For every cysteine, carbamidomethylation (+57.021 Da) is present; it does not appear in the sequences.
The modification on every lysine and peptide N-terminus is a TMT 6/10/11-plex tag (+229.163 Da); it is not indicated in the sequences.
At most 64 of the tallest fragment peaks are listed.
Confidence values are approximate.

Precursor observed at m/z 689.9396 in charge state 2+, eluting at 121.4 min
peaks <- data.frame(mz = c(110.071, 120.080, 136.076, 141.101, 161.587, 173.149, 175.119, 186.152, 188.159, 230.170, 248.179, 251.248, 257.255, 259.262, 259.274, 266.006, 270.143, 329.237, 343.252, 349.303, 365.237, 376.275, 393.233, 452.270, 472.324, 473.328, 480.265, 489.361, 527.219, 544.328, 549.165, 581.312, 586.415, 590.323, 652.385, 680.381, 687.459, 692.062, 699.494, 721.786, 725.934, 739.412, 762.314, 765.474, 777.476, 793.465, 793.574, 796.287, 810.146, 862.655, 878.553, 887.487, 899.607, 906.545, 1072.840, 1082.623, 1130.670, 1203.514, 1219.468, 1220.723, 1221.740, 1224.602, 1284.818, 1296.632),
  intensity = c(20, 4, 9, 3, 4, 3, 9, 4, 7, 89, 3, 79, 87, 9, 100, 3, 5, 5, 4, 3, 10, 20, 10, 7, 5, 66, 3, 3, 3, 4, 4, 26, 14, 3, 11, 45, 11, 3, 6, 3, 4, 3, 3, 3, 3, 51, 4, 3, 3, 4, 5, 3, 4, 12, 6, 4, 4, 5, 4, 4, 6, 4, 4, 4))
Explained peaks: 136.076 is Imm-Y, 230.170 is whole tag, 365.237 is a1, 376.275 is y1, 393.233 is b1, 452.270 is a2, 473.328 is y2, 480.265 is b2, 581.312 is b3, 586.415 is y3, 652.385 is a4, 680.381 is b4, 699.494 is y4, 765.474 is a5, 793.465 is b5, 878.553 is a6, 899.607 is y6, 906.545 is b6
Best match: YSTVIIPK, probability 0.99
Intensity explained: 45%
Backbone bonds with an ion: 7 of 7
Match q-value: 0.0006
Protein: Mitochondrial pyruvate carrier (MGAL_10B087228, A0A8B6C3D2)
Species: Mytilus galloprovincialis
Measured neutral mass: 1377.865 Da
Stretches of unproven order: none

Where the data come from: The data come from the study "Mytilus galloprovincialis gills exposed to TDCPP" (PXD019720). In terms of species, the sample is from Mytilus galloprovincialis. Enzymatic digestion was performed using trypsin. Which instrument? LTQ Orbitrap Elite.